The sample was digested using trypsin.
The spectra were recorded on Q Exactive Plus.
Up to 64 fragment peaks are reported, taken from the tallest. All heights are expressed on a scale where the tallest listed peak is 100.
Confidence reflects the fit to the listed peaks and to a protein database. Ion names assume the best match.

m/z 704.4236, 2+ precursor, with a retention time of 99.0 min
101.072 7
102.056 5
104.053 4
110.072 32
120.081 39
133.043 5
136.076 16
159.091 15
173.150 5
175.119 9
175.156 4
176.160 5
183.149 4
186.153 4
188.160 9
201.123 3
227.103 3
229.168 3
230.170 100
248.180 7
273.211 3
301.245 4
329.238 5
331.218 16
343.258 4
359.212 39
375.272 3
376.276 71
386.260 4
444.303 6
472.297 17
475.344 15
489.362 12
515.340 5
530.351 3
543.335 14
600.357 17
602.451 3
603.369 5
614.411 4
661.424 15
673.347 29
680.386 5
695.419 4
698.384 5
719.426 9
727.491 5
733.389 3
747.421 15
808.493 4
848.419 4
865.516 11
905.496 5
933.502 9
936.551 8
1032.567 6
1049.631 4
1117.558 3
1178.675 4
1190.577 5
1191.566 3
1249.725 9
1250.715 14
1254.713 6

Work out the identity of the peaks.
imm E = 102.056, imm F = 120.081, imm W = 159.091, cleaved tag = 230.170, a1 = 331.218, b1 = 359.212, y1 = 376.276, a2 = 444.303, b2 = 472.297, y2 = 475.344, a3 = 515.340, b3 = 543.335, b4 = 600.357, y3 = 661.424, parent-H2O++ = 695.419, a5 = 719.426, b5 = 747.421, y4 = 808.493, y5 = 865.516, b6 = 933.502, y6 = 936.551, b7 = 1032.567, y7 = 1049.631

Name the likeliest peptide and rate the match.
1. [TMT6plex]-ELAGFWVK[TMT6plex] (prob. 99%)

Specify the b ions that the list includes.
b1, b2, b3, b4, b5, b6 and b7.

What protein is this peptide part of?
Ganglioside GM2 activator (GM2A, A0A8C0QF58), residues 92 to 99.

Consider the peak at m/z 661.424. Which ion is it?
Peak at m/z 661.424, assigned y3: the last 3 residues (WVK), charge 1+.